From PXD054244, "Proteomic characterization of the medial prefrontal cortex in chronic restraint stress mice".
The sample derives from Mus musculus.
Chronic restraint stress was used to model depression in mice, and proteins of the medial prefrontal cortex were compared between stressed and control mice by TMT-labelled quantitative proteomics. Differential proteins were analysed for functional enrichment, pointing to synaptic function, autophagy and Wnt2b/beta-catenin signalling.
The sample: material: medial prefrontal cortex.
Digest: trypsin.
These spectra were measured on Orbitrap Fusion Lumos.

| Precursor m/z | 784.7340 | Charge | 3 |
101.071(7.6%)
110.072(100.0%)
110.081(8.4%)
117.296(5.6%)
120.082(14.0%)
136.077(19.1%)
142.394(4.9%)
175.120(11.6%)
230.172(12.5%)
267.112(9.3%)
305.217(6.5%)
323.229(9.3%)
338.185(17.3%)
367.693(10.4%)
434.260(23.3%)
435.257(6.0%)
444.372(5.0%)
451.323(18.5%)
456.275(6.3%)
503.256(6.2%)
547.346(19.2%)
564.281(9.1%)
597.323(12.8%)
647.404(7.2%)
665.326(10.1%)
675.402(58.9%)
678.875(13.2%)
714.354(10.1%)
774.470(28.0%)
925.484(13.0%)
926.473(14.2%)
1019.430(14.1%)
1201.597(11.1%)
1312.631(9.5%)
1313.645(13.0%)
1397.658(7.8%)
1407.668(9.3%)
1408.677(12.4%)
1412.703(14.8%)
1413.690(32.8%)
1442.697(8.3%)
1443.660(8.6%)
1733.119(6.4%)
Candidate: (+304.21)-ELQVHEGNTDFLTPEYR
Match probability: 0.99
PTMs: a TMTpro tag on the N-terminus; Molecular formula: C98[13C]7H159N25[15N]2O34; Calculated monoisotopic mass: 2351.1718 Da; Bonds covered: 11 of 16; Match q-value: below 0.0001; Precursor neutral mass: 2351.180 Da; Residues whose order the peaks leave open: G7-D10, F11-L12, P14-E15
Labelled peaks: 101.071 imm(Q), 110.072 imm(H), 120.082 imm(F), 136.077 imm(Y), 175.120 y1, 267.112 internal-HE, 305.217 tag ion, 338.185 y2, 434.260 b1, 456.275 b5²⁺, 547.346 b2, 564.281 y4, 597.323 b8-H2O²⁺, 647.404 a3, 665.326 y5, 675.402 b3, 714.354 b10²⁺, 774.470 b4, 925.484 y7, 1312.631 y11, 1313.645 y11+i